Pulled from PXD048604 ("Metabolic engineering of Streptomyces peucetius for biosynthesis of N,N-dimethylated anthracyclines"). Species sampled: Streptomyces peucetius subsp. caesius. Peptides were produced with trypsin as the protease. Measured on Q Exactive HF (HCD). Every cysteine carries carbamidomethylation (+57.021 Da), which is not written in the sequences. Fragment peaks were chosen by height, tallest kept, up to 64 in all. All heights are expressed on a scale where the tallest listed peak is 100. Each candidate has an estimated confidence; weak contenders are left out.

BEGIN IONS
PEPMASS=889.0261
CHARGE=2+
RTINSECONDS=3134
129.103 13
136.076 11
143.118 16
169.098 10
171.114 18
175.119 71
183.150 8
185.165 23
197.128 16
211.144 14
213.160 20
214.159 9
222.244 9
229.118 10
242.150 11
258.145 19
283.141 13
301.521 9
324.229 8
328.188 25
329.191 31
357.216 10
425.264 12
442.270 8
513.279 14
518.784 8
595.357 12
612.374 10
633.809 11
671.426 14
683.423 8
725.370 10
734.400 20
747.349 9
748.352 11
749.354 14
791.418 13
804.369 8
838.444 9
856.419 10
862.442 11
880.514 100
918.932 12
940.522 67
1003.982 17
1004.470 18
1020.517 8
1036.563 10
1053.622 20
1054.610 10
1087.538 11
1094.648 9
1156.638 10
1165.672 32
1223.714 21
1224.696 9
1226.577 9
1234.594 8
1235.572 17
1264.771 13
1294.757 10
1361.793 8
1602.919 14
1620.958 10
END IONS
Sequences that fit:
#1 RLNEVIQQIAPVLQR: 90%
Elemental formula: C78H137N25O22
Calculated monoisotopic mass: 1776.0370 Da
Precursor mass error: +0.4 ppm
Share of listed intensity explained: 29%
Cleavages seen: 6 of 14
Neutral mass: 1776.038 Da
Peak assignments:
m/z 880.514: precursor-NH3(2+)
m/z 175.119: y1
m/z 1165.672: b10
m/z 1602.919: b14
m/z 513.279: b4
m/z 1264.771: y11
m/z 595.357: y5-NH3
m/z 1620.958: y14
m/z 612.374: y5
m/z 1094.648: b9
m/z 683.423: y6
m/z 1361.793: b12